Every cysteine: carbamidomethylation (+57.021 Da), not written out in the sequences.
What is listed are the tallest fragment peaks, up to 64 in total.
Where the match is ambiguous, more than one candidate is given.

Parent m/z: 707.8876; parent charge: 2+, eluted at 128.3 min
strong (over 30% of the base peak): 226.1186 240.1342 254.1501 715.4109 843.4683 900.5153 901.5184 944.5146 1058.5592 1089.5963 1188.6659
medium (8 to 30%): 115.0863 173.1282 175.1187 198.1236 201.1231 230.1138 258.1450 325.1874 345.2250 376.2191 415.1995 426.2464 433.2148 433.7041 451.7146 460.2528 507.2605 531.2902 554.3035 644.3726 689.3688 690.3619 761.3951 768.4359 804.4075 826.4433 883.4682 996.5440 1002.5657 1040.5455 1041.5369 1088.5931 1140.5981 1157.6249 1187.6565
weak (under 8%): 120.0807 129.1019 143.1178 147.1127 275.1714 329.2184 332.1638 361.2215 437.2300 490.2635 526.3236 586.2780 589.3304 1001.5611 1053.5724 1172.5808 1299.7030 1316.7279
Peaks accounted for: 175.12 is y1 | 345.23 is y3 | 460.25 is y4 | 531.29 is y5 | 644.37 is y6 | 715.41 is y7 | 843.47 is y8 | 944.51 is y9 | 1058.56 is y10 | 1157.62 is y11 | 258.15 is b3 | 826.44 is y8-NH3 | 1040.55 is y10-H2O | 1041.54 is y10-NH3 | 1140.60 is y11-NH3 | 240.13 is b3-H2O
Rank 1: ASVVNTQALADVAR (near certain, 99%)
Chemical formula: C59H103N19O21
Intensity explained: 35%
Cleavages seen: 10 of 13
Protein: Ribonuclease 3 (rnc, P9WH03)
Protein positions: 76-89
Taxon: Mycobacterium tuberculosis
Observed mass: 1413.761 Da

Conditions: The sample analysed here came from Mycobacterium tuberculosis H37Rv. Proteins were subjected to digestion with trypsin. Measured on Orbitrap Eclipse.